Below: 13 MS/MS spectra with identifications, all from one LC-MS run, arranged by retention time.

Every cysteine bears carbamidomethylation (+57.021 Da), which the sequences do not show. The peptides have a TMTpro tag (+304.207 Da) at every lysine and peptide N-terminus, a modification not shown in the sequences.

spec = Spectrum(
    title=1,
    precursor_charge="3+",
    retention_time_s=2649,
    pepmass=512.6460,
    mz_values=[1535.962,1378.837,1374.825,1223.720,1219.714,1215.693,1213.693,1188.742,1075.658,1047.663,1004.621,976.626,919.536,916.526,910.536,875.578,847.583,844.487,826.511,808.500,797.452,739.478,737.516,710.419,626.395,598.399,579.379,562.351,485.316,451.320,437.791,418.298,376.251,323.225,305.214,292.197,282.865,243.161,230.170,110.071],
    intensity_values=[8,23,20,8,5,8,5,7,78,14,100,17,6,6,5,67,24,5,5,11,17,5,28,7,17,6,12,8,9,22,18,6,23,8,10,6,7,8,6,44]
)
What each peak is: 110.071 = H immonium, 376.251 = b(1)+, 451.320 = y(1)+, 797.452 = y(4)+, 626.395 = b(3)+, 579.379 = y(2)+, 808.500 = b(5)-H2O+, 305.214 = tag ion, 485.316 = a(2)+, 562.351 = y(2)-NH3+, 710.419 = y(3)+, 598.399 = a(3)+, 910.536 = y(5)+, 739.478 = b(4)+, 826.511 = b(5)+
Sequence: AHILSMQK (very high)
Protein: Type II inositol 1,4,5-trisphosphate 5-phosphatase (Inpp5b, D4A2N2)
Residues: 316-323
Measured neutral mass: 1534.916 Da

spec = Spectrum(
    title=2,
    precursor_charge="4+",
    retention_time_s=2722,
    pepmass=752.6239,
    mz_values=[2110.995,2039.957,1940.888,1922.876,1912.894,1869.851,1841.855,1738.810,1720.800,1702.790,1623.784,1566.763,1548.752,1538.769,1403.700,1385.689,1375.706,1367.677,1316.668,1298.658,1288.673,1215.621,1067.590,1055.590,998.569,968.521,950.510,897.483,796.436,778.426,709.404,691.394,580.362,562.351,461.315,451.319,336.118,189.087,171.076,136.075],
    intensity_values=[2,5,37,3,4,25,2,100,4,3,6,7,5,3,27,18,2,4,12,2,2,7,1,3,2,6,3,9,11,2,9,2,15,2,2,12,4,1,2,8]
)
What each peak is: 1738.810 = b(14)+, 1940.888 = b(16)+, 1403.700 = b(11)+, 1869.851 = b(15)+, 1385.689 = b(11)-H2O+, 580.362 = y(2)+, 1316.668 = b(10)+, 451.319 = y(1)+, 796.436 = y(4)+, 897.483 = y(5)+, 709.404 = y(3)+, 136.075 = Y immonium, 1566.763 = b(12)+, 1215.621 = b(9)+, 968.521 = y(6)+, 1623.784 = b(13)+, 1548.752 = b(12)-H2O+, 2039.957 = b(17)+, 1367.677 = y(10)-NH3+, 1912.894 = a(16)+, 1720.800 = b(14)-H2O+, 336.118 = int(YGD), 950.510 = y(6)-H2O+, 1922.876 = b(16)-H2O+, 1055.590 = b(8)+, 1538.769 = a(12)+, 1841.855 = a(15)+, 691.394 = y(3)-H2O+, 562.351 = y(2)-H2O+, 461.315 = b(1)+, 171.076 = int(TS-H2O), 778.426 = y(4)-H2O+, 1375.706 = a(11)+, 998.569 = b(7)+, 1298.658 = b(10)-H2O+, 1288.673 = a(10)+, 2110.995 = b(18)+, 1067.590 = y(7)+, 189.087 = int(TS)
Sequence: RPGPSQAGCTSYGDMAVATSEEK (very high)
Measured neutral mass: 3006.466 Da

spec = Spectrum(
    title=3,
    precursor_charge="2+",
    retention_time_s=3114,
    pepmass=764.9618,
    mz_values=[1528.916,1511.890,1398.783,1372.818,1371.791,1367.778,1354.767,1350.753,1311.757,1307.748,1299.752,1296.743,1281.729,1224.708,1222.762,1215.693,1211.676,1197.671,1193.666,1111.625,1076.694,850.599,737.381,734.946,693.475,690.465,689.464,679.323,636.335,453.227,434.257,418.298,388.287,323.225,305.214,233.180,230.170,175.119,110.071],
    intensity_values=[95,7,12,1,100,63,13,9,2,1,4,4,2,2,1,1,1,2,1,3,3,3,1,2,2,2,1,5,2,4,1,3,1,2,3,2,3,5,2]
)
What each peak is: 1528.916 = precursor+, 679.323 = y(5)+, 175.119 = y(1)+, 453.227 = y(3)+, 850.599 = b(2)+, 418.298 = b(1)+, 1111.625 = y(6)+, 305.214 = tag ion, 1076.694 = b(4)+
Sequence: LKPEFMR (high)
Measured neutral mass: 1527.909 Da

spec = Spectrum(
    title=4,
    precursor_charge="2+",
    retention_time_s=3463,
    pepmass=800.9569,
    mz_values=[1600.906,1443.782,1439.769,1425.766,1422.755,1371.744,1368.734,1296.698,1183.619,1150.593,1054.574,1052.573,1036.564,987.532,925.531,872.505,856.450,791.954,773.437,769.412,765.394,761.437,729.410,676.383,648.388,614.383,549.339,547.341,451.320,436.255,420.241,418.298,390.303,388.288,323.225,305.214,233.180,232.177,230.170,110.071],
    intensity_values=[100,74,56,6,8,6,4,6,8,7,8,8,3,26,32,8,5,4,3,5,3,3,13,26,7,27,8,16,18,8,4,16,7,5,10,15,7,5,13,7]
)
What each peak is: 1600.906 = precursor+, 451.320 = y(1)+, 305.214 = tag ion, 1052.573 = y(7)+, 549.339 = b(2)+, 436.255 = b(1)+, 1150.593 = b(8)+, 856.450 = y(5)+, 791.954 = precursor-H2O++
Sequence: MLPVSGTCK (high)
Measured neutral mass: 1599.899 Da

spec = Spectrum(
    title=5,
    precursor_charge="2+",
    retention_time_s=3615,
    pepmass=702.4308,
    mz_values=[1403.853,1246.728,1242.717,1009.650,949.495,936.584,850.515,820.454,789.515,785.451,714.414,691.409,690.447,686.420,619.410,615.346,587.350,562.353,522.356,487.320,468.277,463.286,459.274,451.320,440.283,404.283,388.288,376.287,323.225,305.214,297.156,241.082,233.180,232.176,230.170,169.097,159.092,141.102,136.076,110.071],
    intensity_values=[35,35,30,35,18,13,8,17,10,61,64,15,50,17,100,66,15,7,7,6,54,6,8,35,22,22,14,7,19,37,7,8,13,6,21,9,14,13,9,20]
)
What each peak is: 619.410 = y(3)+, 615.346 = b(2)+, 714.414 = b(3)+, 785.451 = b(4)+, 468.277 = b(1)+, 690.447 = y(4)+, 305.214 = tag ion, 451.320 = y(1)+, 1403.853 = precursor+, 440.283 = a(1)+, 686.420 = a(3)+, 587.350 = a(2)+, 936.584 = y(6)+, 141.102 = int(AP-CO), 789.515 = y(5)+, 169.097 = int(AP), 136.076 = Y immonium, 522.356 = y(2)+
Sequence: YFVAPAK (very high)
Measured neutral mass: 1402.847 Da

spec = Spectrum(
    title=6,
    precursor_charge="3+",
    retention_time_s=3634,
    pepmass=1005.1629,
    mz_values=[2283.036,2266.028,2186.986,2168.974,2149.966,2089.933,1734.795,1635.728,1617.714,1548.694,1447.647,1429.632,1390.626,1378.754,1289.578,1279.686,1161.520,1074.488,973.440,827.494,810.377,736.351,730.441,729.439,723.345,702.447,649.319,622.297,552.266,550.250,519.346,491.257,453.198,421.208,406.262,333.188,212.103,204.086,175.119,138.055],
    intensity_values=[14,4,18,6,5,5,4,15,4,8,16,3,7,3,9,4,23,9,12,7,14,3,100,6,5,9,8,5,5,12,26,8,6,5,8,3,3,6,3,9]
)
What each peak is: 730.441 = b(4)+, 519.346 = b(2)+, 1161.520 = y(11)+, 2186.986 = y(21)+, 1447.647 = y(14)+, 1635.728 = y(16)+, 810.377 = y(8)+, 550.250 = int(PPPEE), 973.440 = y(9)+, 702.447 = a(4)+, 1289.578 = y(12)+, 1074.488 = y(10)+, 1548.694 = y(15)+, 406.262 = b(1)+, 491.257 = y(5)+, 649.319 = int(PPPEEV), 1390.626 = y(13)+, 827.494 = b(5)+, 453.198 = int(PPEE), 2168.974 = y(21)-H2O+, 723.345 = y(7)+, 2089.933 = y(20)+, 421.208 = int(PPPE), 622.297 = y(6)+, 552.266 = int(PPEEV), 2266.028 = y(22)-H2O+, 1734.795 = y(17)+, 1279.686 = b(9)+, 1617.714 = y(16)-H2O+, 1378.754 = b(10)+, 212.103 = int(PN), 1429.632 = y(14)-H2O+, 333.188 = y(3)+, 175.119 = y(1)+
Sequence: TLPNPPPEEVSTGTQSTYSTMGTASR (very high)
Protein: Protein piccolo (Pclo, Q9JKS6)
Residues: 3669-3694
Measured neutral mass: 3012.467 Da

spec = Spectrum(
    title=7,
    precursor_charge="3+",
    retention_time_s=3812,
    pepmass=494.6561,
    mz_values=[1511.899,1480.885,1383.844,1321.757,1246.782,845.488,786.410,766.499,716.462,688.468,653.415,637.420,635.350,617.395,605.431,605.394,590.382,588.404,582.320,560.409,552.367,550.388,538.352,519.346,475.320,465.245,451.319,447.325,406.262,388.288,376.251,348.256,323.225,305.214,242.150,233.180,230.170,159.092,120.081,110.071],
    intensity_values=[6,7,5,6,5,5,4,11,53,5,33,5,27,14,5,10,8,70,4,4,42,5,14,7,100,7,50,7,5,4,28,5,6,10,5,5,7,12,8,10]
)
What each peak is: 475.320 = b(2)+, 588.404 = b(3)+, 716.462 = b(4)+, 451.319 = y(1)+, 552.367 = y(2)+, 653.415 = y(3)+, 376.251 = b(1)+, 766.499 = y(4)+, 305.214 = tag ion, 447.325 = a(2)+, 242.150 = int(IQ), 688.468 = a(4)+, 348.256 = a(1)+, 560.409 = a(3)+
Sequence: AVIQLTTK (very high)
Measured neutral mass: 1480.946 Da

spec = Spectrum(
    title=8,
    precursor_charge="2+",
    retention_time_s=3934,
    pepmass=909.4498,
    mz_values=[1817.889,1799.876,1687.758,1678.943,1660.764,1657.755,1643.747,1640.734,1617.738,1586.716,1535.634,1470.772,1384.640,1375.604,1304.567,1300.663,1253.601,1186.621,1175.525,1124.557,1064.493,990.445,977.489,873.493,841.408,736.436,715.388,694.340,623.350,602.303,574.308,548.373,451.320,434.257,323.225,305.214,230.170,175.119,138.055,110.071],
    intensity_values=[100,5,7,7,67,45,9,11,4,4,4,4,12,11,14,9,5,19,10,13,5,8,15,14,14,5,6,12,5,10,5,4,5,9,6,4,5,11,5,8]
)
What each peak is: 1817.889 = precursor+, 977.489 = y(9)+, 841.408 = b(4)+, 1124.557 = y(10)+, 1384.640 = y(12)+, 694.340 = b(3)+, 175.119 = y(1)+, 434.257 = b(1)+, 1253.601 = y(11)+, 305.214 = tag ion
Sequence: EMEFPSSLTSTER (high)
Protein: 3'-5' RNA helicase YTHDC2 (Ythdc2, A0A8I5ZKH1)
Residues: 67-79
Measured neutral mass: 1816.885 Da

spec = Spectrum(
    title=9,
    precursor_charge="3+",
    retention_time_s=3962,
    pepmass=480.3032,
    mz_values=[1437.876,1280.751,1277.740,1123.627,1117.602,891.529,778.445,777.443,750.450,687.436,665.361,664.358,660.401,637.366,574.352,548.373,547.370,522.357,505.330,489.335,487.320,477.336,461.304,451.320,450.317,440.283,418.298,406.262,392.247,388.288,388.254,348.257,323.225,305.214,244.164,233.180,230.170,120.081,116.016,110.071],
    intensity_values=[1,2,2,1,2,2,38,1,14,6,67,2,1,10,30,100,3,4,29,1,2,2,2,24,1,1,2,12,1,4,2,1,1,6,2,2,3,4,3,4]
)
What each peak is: 548.373 = y(2)+, 665.361 = b(3)+, 778.445 = b(4)+, 505.330 = b(2)+, 451.320 = y(1)+, 750.450 = a(4)+, 406.262 = b(1)+, 637.366 = a(3)+, 305.214 = tag ion, 891.529 = b(5)+, 487.320 = b(2)-H2O+, 477.336 = a(2)+
Sequence: TVCLIPK (very high)
Measured neutral mass: 1437.888 Da

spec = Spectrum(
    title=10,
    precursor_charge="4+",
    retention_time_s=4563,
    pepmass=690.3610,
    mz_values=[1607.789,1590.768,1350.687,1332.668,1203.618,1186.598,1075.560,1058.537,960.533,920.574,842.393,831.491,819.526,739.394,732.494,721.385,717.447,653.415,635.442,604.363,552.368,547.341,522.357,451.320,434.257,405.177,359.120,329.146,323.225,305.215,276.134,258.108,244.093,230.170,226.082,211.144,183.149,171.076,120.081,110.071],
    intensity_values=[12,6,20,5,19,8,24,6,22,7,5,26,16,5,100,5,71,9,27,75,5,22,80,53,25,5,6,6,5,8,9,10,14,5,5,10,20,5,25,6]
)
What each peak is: 732.494 = y(4)+, 522.357 = y(2)+, 604.363 = b(3)+, 717.447 = b(4)+, 451.320 = y(1)+, 635.442 = y(3)+, 831.491 = b(5)+, 120.081 = F immonium, 434.257 = b(1)+, 1075.560 = b(7)+, 547.341 = b(2)+, 960.533 = b(6)+, 1350.687 = b(9)+, 183.149 = int(PL-CO), 1203.618 = b(8)+, 819.526 = y(5)+, 244.093 = int(NE), 1607.789 = b(11)+, 258.108 = int(QE), 211.144 = int(PL), 276.134 = int(QF), 305.215 = tag ion, 1186.598 = b(8)-NH3+, 920.574 = y(6)+, 329.146 = int(QEA), 1058.537 = b(7)-NH3+, 1590.768 = b(11)-NH3+, 359.120 = int(NED), 1332.668 = b(9)-H2O+, 226.082 = int(NE-H2O), 405.177 = int(FQE)
Sequence: EIGINEDQFQEACTSPLAK (very high)
Measured neutral mass: 2757.415 Da

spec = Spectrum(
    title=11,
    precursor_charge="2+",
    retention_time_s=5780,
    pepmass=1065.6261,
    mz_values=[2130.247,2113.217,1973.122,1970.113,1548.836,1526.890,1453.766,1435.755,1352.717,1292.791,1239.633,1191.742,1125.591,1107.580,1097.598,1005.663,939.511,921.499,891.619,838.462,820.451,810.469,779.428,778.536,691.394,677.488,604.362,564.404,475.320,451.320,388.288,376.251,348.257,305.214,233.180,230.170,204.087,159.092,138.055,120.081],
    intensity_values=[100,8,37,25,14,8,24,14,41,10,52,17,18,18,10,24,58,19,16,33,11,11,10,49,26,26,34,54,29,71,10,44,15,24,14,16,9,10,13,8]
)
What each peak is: 2130.247 = precursor+, 451.320 = y(1)+, 939.511 = b(6)+, 564.404 = y(2)+, 1239.633 = b(8)+, 778.536 = y(4)+, 376.251 = b(1)+, 1352.717 = b(9)+, 604.362 = b(3)+, 838.462 = b(5)+, 475.320 = b(2)+, 677.488 = y(3)+, 691.394 = b(4)+, 305.214 = tag ion, 1005.663 = y(6)+, 1453.766 = b(10)+, 921.499 = b(6)-H2O+, 1107.580 = b(7)-H2O+, 1125.591 = b(7)+, 1191.742 = y(7)+, 891.619 = y(5)+, 348.257 = a(1)+, 1435.755 = b(10)-H2O+, 1548.836 = b(11)-H2O+, 820.451 = b(5)-H2O+, 810.469 = a(5)+, 159.092 = W immonium, 1292.791 = y(8)+, 1097.598 = a(7)+, 120.081 = F immonium, 1526.890 = y(10)+
Sequence: AVESFTWNITILK (very high)
Protein: Phosphoinositide phospholipase C (Plcl2, F1M324)
Residues: 1057-1069
Measured neutral mass: 2129.238 Da

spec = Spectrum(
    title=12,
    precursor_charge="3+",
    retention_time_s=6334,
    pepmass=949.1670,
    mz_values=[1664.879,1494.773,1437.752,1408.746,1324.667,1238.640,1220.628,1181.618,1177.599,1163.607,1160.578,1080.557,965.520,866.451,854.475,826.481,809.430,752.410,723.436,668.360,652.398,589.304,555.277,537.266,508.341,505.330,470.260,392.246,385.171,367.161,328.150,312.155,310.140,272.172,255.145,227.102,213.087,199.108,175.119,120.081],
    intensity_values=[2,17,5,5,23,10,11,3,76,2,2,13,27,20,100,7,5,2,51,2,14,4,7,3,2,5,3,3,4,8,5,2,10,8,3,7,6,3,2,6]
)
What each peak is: 854.475 = b(5)+, 1177.599 = y(11)+, 723.436 = b(4)+, 965.520 = y(9)+, 1324.667 = y(12)+, 866.451 = y(8)+, 1494.773 = y(14)+, 652.398 = b(3)+, 1220.628 = b(9)-H2O+, 1238.640 = b(9)+, 310.140 = int(PET-H2O), 272.172 = y(2)+, 555.277 = int(PETGIG), 826.481 = a(5)+, 227.102 = int(PE), 120.081 = F immonium, 213.087 = int(PD), 328.150 = int(PET), 505.330 = b(2)+, 1408.746 = b(11)+, 1437.752 = y(13)+, 809.430 = y(7)+, 385.171 = int(PETG), 589.304 = y(11)++, 1181.618 = b(8)+, 392.246 = b(1)+, 199.108 = int(PE-CO), 255.145 = y(2)-NH3+, 1160.578 = y(11)-NH3+, 1163.607 = b(8)-H2O+, 1664.879 = y(16)+, 312.155 = int(PDV), 175.119 = y(1)+, 752.410 = y(6)+
Sequence: SLFAMPETGIGLFPDVGGGYFLPR (very high)
Protein: 3-hydroxyisobutyryl-CoA hydrolase, mitochondrial (Hibch, Q5XIE6)
Residues: 162-185
Measured neutral mass: 2844.479 Da

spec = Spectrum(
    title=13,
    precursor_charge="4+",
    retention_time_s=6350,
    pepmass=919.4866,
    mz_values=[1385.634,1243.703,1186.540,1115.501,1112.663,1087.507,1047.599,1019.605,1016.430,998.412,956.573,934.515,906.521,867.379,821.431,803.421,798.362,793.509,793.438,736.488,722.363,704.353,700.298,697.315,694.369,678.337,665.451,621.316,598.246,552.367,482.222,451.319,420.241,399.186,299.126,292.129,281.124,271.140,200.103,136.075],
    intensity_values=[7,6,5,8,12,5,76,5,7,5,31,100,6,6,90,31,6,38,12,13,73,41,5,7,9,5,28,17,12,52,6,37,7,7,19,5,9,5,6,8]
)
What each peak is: 934.515 = b(6)+, 821.431 = b(5)+, 1047.599 = b(7)+, 722.363 = b(4)+, 552.367 = y(2)+, 704.353 = b(4)-H2O+, 793.509 = y(5)+, 451.319 = y(1)+, 956.573 = y(6)+, 803.421 = b(5)-H2O+, 665.451 = y(3)+, 621.316 = b(3)+, 736.488 = y(4)+, 793.438 = a(5)+, 1112.663 = y(8)+, 598.246 = int(PSNPSD), 694.369 = a(4)+, 136.075 = Y immonium, 420.241 = b(1)+, 399.186 = int(PSDV), 200.103 = int(AQ), 1243.703 = y(9)+, 906.521 = a(6)+, 271.140 = int(AQA), 1019.605 = a(7)+, 292.129 = int(YGA)
Sequence: DSNTVLLPSNPSDVTSMVAQAMGVYGALTK (high)
Protein: Stomatin-like protein 2, mitochondrial (Stoml2, Q4FZT0)
Residues: 292-321
Measured neutral mass: 3673.917 Da

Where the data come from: The origin of the sample is Rattus norvegicus. Recorded for this sample: material: hippocampus; time: aged (70 weeks old at start); tmt mix: ethanol gavage and water gavage rats; fraction: 18. Proteolysis was carried out with trypsin. Instrument of acquisition: Q Exactive HF.